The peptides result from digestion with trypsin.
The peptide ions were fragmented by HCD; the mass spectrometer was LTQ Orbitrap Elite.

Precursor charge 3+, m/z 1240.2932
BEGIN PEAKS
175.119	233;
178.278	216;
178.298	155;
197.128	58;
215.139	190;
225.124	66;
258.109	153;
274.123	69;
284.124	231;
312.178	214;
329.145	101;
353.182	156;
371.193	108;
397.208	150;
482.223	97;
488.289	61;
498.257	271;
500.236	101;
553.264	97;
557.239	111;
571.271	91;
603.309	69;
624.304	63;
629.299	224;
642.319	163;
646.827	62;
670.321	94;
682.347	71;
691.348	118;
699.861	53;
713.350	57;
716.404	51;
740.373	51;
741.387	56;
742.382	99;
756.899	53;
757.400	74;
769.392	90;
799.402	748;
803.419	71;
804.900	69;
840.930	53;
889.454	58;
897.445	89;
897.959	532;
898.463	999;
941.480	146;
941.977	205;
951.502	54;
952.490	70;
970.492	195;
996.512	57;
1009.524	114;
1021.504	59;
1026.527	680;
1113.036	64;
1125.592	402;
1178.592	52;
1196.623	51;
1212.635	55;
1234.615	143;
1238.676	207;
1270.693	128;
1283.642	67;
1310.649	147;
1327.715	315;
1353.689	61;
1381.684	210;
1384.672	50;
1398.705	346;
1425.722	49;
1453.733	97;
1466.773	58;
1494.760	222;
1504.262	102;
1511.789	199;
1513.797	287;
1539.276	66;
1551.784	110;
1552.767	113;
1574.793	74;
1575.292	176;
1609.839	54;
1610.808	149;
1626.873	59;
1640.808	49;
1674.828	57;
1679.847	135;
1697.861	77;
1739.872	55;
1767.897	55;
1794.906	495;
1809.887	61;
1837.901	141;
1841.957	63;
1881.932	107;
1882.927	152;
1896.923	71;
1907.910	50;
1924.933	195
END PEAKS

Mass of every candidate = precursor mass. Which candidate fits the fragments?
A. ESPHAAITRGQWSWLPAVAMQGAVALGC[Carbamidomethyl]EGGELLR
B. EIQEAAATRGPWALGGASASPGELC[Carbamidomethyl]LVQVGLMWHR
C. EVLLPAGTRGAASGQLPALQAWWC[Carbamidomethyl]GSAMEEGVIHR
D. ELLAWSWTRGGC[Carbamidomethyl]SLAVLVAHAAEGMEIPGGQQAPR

B fits best. Matched b and y ions stand at 1 for A, 38 for B, 3 for C and 2 for D.

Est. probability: 99%
Ions assigned:
* 175.119 = y1 +R
* 312.178 = y2 +H
* 498.257 = y3 +W
* 629.299 = y4 +M
* 742.382 = y5 +L
* 799.402 = y6 +G
* 898.463 = y7 +V
* 1026.527 = y8 +Q
* 1125.592 = y9 +V
* 1238.676 = y10 +L
* 1398.705 = y11 +C[Carbamidomethyl]
* 699.861 = y11++
* 1511.789 = y12 +L
* 1640.808 = y13 +E
* 1697.861 = y14 +G
* 1794.906 = y15 +P
* 897.959 = y15++
* 1881.932 = y16 +S
* 941.480 = y16++
* 1113.036 = y21++
* 1539.276 = y29++
* 1574.793 = y30++ +A
* 1674.828 = y32++ +EA
* 371.193 = b3 +EIQ
* 500.236 = b4 +E
* 571.271 = b5 +A
* 642.319 = b6 +A
* 713.350 = b7 +A
* 970.492 = b9 +TR
* 1310.649 = b12 +GPW
* 1381.684 = b13 +A
* 691.348 = b13++
* 1494.760 = b14 +L
* 1551.784 = b15 +G
* 804.900 = b16++ +G
* 1679.847 = b17 +A
* 1837.901 = b19 +SA
* 1924.933 = b20 +S
* 840.930 = y14-NH3++
* 889.454 = y15-NH3++
* 225.124 = b2-H2O
* 353.182 = b3-H2O
* 482.223 = b4-H2O
* 553.264 = b5-H2O
* 624.304 = b6-H2O
* 952.490 = b9-H2O
* 1009.524 = b10-H2O
* 646.827 = b12-H2O++
* 682.347 = b13-H2O++
* 1907.910 = b20-NH3
* 215.139 = a2
* 1353.689 = a13
* 1466.773 = a14
* 1234.615 = prec-NH3+++
* 258.109 = int. QE
* 274.123 = int. LC[Carbamidomethyl]
* 284.124 = int. PGE
* 329.145 = int. QEA
* 397.208 = int. PGEL
* 557.239 = int. PGELC[Carbamidomethyl]
* 670.321 = int. PGELC[Carbamidomethyl]L
* 941.977 = y16++ isotope
* 1575.292 = y30++ isotope
* 1882.927 = y16 isotope